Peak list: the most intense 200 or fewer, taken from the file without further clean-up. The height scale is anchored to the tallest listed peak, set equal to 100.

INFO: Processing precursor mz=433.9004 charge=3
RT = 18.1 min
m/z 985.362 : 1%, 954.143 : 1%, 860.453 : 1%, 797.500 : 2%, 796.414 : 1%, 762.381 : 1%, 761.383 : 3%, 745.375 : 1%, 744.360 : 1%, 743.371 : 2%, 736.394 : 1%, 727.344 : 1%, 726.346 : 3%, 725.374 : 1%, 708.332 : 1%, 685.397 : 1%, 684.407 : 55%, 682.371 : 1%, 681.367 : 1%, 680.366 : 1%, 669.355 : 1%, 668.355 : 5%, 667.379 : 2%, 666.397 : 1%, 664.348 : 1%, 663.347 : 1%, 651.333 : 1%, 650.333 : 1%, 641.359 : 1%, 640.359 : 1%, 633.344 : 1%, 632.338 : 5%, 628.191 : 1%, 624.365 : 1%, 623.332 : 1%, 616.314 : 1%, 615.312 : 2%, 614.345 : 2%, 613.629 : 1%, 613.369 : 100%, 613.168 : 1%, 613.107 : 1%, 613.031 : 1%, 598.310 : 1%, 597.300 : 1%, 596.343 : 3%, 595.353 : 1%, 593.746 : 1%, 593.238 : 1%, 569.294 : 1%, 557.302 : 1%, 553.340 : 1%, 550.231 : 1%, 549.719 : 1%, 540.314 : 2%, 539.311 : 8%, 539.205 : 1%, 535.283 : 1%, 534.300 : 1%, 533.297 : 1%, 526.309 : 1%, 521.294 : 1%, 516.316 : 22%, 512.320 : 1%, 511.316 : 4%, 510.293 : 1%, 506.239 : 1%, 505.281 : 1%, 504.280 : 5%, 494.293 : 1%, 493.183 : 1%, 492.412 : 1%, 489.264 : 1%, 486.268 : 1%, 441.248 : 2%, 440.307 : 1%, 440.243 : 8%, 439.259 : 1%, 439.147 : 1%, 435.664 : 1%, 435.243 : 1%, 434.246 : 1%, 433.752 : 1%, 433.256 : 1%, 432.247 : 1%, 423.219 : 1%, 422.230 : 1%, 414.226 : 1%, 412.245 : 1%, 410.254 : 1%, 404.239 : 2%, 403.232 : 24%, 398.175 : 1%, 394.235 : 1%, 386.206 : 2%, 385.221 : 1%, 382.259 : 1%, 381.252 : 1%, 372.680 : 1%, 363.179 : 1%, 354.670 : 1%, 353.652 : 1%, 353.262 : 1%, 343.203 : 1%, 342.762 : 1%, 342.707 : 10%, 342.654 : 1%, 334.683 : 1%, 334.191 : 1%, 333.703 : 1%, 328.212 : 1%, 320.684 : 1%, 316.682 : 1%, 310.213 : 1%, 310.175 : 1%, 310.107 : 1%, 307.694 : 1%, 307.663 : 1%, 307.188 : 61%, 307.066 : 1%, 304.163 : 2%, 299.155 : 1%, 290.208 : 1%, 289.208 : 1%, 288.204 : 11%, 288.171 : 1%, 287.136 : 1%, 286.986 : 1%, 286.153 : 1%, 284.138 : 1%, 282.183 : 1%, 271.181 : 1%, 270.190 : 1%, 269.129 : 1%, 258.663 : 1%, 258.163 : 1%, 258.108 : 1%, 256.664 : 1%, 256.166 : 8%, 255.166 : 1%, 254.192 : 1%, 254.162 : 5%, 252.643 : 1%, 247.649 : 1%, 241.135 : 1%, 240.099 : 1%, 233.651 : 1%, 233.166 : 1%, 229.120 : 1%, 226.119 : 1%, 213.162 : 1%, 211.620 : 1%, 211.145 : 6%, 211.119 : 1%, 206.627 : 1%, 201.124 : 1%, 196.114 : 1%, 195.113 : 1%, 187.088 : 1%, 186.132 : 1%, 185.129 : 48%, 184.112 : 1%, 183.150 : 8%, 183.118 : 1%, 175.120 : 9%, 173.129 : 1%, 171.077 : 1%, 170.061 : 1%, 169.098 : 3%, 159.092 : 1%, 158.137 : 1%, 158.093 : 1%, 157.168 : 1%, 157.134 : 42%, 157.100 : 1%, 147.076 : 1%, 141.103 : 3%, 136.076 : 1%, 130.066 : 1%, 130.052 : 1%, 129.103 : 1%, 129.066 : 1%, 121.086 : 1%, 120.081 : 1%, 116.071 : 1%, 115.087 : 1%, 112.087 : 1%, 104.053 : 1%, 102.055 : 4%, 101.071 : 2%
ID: RPWVEQTDIR, probability 0.99
Modifications: none; Chemical formula: C57H90N18O17; Precursor error: +4.8 ppm; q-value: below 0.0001; Protein's organism: Nitratidesulfovibrio vulgaris; Residues whose order the peaks leave open: R1-P2
Fragment matches:
175.120,y1
288.204,y2
403.232,y3
504.280,y4
252.643,y4^2+
632.338,y5
761.383,y6
860.453,y7
254.162,b2
440.243,b3
539.311,b4
668.355,b5
334.683,b5^2+
796.414,b6
158.093,y1-17
271.181,y2-17
385.221,y3-18
386.206,y3-17
486.268,y4-18
615.312,y5-17
743.371,y6-18
744.360,y6-17
372.680,y6-17^2+
422.230,b3-18
423.219,b3-17
211.620,b3-18^2+
412.245,a3
511.316,a4
640.359,a5
101.071,immonium Q
102.055,immonium E
112.087,immonium R-17
159.092,immonium W
255.166,b2 13C
289.208,y2 13C
441.248,b3 13C
505.281,y4 13C
512.320,a4 13C
540.314,b4 13C
616.314,y5-17 13C
633.344,y5 13C
641.359,a5 13C
669.355,b5 13C
762.381,y6 13C
Another precursor seems to contribute: ALAPIVER (2+, m/z 434.77): b2 185.129, b3 256.166, y2 304.163, y4 516.316, y5 613.369, y6 684.407

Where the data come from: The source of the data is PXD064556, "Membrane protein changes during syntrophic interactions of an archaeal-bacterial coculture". Organisms in this study: Nitratidesulfovibrio vulgaris str. Hildenborough and Methanococcus maripaludis S2. Recorded for this sample: material: whole cells; medium: CCMA medium, anaerobic, 37 °C; time: stationary phase. The digesting enzyme was trypsin. Data were collected with HCD fragmentation on Orbitrap Exploris 480.